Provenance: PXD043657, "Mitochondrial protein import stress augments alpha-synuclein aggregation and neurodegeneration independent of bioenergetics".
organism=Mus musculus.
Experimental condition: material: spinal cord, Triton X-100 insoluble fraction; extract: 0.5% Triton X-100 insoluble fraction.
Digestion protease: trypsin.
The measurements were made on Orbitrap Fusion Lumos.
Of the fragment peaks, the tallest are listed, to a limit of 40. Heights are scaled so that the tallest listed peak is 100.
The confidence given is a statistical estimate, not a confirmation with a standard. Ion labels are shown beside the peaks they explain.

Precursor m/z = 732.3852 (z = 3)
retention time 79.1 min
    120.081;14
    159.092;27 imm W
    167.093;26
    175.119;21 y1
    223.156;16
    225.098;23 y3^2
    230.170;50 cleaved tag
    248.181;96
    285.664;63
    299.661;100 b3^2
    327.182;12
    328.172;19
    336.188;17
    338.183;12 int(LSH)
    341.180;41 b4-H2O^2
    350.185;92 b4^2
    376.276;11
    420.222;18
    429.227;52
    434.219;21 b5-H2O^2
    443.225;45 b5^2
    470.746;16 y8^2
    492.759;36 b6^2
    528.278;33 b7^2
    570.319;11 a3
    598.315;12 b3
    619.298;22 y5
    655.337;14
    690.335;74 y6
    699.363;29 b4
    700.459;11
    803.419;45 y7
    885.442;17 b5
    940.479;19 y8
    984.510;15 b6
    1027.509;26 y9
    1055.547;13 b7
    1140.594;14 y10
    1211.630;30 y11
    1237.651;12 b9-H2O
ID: [TMT6plex]-SSH[Carbamidomethyl]TWVALSHIAGLC[Carbamidomethyl]NR
How sure: 0.70
Other contenders: none close
Neutral mass: 2194.134 Da